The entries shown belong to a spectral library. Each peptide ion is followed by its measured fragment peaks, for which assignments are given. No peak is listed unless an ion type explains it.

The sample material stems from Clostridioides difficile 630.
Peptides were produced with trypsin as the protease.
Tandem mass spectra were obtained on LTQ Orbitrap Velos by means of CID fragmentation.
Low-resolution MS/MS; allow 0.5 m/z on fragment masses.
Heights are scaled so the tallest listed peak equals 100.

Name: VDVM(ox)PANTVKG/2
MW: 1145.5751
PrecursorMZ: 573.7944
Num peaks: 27
204.1 5 y2
215.1 3 b2
303.2 1 y3
314.2 9 b3
404.3 4 y4
417.2 4 y8 2+
433.3 2 a4
443.2 4 b4-H2O
461.2 40 b4
462.2 4 b4 iso1
466.9 44 y9 2+
518.4 4 y5
524.4 4 y10 2+
564.6 31 parent-H2O 2+
611.4 3 b6-H2O
629.3 3 b6
686.4 100 y7
687.4 17 y7 iso1
743.4 5 b7
833.5 27 y8
834.5 5 y8 iso1
925.5 4 b9-H2O
926.5 5 b9-NH3
932.5 6 y9
933.5 2 y9 iso1
943.5 13 b9
944.5 3 b9 iso1
ID confidence: 99%